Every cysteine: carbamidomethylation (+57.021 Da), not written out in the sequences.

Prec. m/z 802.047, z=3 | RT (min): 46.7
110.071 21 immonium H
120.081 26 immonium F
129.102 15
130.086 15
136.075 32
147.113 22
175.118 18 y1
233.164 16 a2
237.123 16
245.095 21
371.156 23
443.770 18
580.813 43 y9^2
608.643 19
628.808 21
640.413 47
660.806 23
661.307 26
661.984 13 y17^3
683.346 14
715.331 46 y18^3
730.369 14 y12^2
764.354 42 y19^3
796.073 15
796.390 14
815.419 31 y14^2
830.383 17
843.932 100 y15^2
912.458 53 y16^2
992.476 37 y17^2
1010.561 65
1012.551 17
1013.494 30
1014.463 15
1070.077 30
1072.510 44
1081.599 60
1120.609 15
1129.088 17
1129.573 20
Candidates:
1. IFCCHGGLSPDLQSMEQIRR 0.90
Formula: C100H162N32O31S3; Calculated monoisotopic mass: 2403.1246 Da; Explained intensity: 41%; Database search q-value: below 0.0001; Precursor neutral mass: 2403.119 Da; Residues the ladder does not order: G7-L8, S9-D11, L12-R19

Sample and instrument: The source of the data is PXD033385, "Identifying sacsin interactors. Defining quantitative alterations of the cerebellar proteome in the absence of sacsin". The study's record names Homo sapiens and Mus musculus. Recorded for this sample: strain: C57BL/6; material: cerebellum; genotype: Sacs knockout; extract: whole tissue lysate (8 M urea); method: Orbitrap Exploris 480. The protease here was trypsin. Fragmentation | HCD.